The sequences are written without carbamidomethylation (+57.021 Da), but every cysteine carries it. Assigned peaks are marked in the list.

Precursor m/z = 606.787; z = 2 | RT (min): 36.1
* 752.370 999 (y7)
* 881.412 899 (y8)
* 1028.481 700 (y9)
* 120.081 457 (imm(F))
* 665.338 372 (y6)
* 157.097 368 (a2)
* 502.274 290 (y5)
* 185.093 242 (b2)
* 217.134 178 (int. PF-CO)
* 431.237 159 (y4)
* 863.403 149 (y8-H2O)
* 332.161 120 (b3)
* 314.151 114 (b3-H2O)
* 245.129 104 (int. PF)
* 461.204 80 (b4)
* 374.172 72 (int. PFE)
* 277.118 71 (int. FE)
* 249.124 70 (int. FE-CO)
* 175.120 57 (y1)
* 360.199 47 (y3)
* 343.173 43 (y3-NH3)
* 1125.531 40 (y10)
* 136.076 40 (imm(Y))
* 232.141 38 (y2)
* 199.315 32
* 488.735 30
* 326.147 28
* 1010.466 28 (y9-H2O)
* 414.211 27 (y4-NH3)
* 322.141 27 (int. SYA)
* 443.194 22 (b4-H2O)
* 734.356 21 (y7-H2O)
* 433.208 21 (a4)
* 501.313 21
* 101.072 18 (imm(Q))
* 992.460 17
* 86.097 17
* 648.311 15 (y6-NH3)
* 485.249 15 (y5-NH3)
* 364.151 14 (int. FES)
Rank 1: SPFESYAAQGR [0.99]
Share of listed intensity explained: 98%
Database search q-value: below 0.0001
Source protein: Metal-binding protein ZinT (FUT82_06925, A0AAE6M6P1)
Location: 220-230
Residues whose order the peaks leave open: none

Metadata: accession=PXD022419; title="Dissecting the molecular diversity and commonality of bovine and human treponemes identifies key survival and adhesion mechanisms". Experimental condition: organism: Treponema phagedenis; material: cell pellet. The peptides come from proteins digested with trypsin. Tandem mass spectra were obtained on Q Exactive.